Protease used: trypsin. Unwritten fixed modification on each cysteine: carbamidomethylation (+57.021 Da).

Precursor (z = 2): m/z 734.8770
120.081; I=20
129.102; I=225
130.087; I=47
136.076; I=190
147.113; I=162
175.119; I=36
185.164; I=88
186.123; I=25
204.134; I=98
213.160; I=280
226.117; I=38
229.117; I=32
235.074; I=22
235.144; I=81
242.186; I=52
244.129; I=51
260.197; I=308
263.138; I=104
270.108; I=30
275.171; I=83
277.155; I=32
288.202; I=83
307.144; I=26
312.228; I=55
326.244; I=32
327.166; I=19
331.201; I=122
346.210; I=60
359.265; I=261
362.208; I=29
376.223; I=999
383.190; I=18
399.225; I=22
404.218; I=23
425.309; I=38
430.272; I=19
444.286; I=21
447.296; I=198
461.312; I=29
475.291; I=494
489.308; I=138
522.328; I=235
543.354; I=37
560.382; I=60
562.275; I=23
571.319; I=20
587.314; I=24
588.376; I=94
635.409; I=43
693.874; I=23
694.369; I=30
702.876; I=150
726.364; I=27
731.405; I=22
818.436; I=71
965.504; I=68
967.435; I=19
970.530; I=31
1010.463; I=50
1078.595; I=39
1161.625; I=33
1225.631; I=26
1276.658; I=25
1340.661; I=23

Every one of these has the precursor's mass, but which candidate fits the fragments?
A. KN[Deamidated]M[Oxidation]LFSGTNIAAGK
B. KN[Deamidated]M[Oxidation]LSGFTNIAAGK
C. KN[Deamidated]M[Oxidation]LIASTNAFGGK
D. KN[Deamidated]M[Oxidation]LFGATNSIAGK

Pick A, KN[Deamidated]M[Oxidation]LFSGTNIAAGK.

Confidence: almost certain
Interpreted peaks: {"147.113": "y1", "204.134": "y2", "275.171": "y3", "346.210": "y4", "731.405": "y8", "818.436": "y9", "965.504": "y10", "1078.595": "y11", "1225.631": "y12", "1340.661": "y13", "244.129": "b2", "1010.463": "b9", "562.275": "b10++", "129.102": "y1-H2O", "130.087": "y1-NH3", "186.123": "y2-H2O", "1161.625": "y12-CH4SO", "1276.658": "y13-CH4SO", "226.117": "b2-H2O", "327.166": "b3-CH4SO", "587.314": "b5-CH4SO", "702.876": "precursor-CH4SO++", "726.364": "precursor-NH3++", "120.081": "imm(F)"}